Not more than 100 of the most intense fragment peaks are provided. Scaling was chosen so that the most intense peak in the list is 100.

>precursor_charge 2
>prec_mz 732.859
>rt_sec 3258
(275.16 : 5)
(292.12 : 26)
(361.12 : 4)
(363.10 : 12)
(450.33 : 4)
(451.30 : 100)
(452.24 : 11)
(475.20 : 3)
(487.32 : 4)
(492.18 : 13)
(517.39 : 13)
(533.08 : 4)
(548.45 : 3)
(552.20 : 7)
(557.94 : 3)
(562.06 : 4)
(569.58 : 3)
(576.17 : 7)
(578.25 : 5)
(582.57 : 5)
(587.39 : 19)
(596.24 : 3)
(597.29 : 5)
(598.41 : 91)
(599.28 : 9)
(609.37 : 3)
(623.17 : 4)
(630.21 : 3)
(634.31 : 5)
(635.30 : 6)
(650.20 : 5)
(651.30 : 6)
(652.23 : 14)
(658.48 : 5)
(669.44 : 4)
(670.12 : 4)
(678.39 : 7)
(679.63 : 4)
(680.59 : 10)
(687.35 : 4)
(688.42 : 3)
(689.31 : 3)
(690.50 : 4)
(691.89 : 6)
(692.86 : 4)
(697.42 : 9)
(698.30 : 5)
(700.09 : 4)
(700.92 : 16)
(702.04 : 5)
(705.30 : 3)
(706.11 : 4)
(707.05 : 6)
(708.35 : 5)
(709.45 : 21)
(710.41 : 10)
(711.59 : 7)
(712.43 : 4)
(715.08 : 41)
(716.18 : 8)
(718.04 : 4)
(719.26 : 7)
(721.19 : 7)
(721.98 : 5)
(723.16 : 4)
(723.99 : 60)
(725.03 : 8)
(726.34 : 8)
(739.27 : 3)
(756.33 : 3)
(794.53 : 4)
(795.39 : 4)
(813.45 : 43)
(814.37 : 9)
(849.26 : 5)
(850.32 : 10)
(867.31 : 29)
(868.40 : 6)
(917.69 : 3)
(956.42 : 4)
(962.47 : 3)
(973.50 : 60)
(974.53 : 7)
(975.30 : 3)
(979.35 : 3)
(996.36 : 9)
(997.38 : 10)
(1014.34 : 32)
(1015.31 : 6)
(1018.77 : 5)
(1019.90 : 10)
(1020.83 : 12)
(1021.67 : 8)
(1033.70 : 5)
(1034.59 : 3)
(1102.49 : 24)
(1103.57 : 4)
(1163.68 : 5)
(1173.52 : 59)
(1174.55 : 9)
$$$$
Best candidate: YQAEC(+57.02)SQFK(+304.21) (confidence 0.99)
Calculated mass: 1463.7040 Da
Cleavages seen: 7 of 8
Protein's organism: Homo sapiens
Precursor neutral mass: 1463.703 Da
Order not fixed by the main ion series: Y1-Q2
Fragment ions:
y1+: 451.30
y2+: 598.41
y5+: 973.50
parent-H2O++: 723.99
y7+: 1173.52
y4+: 813.45
b8+: 1014.34
b7+: 867.31
b2+: 292.12
y6+: 1102.49
y3-NH3+: 709.45
y7++: 587.39
b5+: 652.23
b4+: 492.18
b3+: 363.10
y1+ iso1: 452.24
b8-NH3+: 997.38
b7-NH3+: 850.32
y3-NH3+ iso1: 710.41
y4+ iso1: 814.37
b8-H2O+: 996.36
y2+ iso1: 599.28
y7+ iso1: 1174.55
y3+: 726.34
b6-H2O+: 721.19
y5+ iso1: 974.53
b8+ iso1: 1015.31
b7+ iso1: 868.40
b2-NH3+: 275.16
b7-H2O+: 849.26
y6+ iso1: 1103.57
y5-NH3+: 956.42
b6+: 739.27
b4-NH3+: 475.20

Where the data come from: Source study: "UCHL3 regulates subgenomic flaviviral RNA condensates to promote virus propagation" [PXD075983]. Species sampled: Homo sapiens. Sample details: strain: HEK293; material: streptavidin pulldown of cell lysate; extract: biotinylated proteins (BASU proximity labelling, streptavidin enrichment); mixed conditions: ZIKV sfRNA-BoxB or control RNA motif, Zika virus or mock infection. Cleaved with trypsin. Data were collected with CID fragmentation on Q Exactive HF. MS2 resolution: low (0.5 m/z tolerance).